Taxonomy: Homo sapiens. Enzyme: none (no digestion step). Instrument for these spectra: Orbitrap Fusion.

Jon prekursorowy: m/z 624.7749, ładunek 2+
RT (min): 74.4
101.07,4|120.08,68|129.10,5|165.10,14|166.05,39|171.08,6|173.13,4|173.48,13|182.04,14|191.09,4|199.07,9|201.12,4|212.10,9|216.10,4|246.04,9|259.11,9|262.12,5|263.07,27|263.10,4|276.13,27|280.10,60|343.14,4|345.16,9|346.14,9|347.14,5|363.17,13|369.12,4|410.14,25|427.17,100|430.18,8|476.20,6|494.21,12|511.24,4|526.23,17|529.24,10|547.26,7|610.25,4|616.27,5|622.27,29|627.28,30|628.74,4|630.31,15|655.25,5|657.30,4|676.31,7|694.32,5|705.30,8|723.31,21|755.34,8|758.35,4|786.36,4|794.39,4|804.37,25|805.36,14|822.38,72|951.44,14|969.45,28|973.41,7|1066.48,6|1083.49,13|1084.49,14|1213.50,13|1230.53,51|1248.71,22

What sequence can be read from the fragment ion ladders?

The neutral mass of the precursor (m/z 624.7749, 2+) is 1247.535 Da.

y series (read from the C-terminus; start 19.018, water plus a proton):
y1 166.05: +147.03 = M(+15.99)
y2 280.10: +114.05 = N
y3 427.17: +147.07 = F
y4 526.23: +99.06 = V
y5 627.28: +101.05 = T
y6 755.34: +128.06 = Q
y8 973.41: +218.07 = a gap consistent with A + M(+15.99), or M + S
Last y -> MH+ (whole peptide): 275.13 = a gap consistent with F + Q, or K + M(+15.99)

With a proton (1.007) as the starting point, the b ladder from the N-terminus reads:
b2 276.13: +275.12 = a gap consistent with F + Q, or K + M(+15.99)
b3 363.17: +87.04 = S
b4 494.21: +131.04 = M
b5 622.27: +128.06 = Q
b6 723.31: +101.04 = T
b7 822.38: +99.07 = V
b8 969.45: +147.07 = F
b9 1083.49: +114.04 = N
How far from the last b ion to MH+ minus water? 147.04 = M(+15.99)

What the steps support is <275.12>SMQTVFNM(ox); they leave the rest open.

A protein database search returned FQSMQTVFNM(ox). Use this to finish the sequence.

- FQ: calculated 275.127, observed 275.12
Peptide mass: 1247.531 Da (calculated).

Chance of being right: 98%
Ions assigned:
imm. Q 101.07
imm. F 120.08
y1 166.05
TV-CO internal 173.13
TV internal 201.12
y2-CH4SO 216.10
b2-NH3 259.11
FN internal 262.12
y2-NH3 263.07
b2 276.13
y2 280.10
b3-H2O 345.16
b3-NH3 346.14
QSM internal 347.14
b3 363.17
y3-NH3 410.14
y3 427.17
b4-H2O 476.20
b4 494.21
y4 526.23
y5-NH3 610.25
precursor-NH3++ 616.27
b5 622.27
y5 627.28
b6-H2O 705.30
b6 723.31
y6 755.34
a7 794.39
b7-H2O 804.37
b7 822.38
b8-H2O 951.44
b8 969.45
y8 973.41
b9-NH3 1066.48
b9 1083.49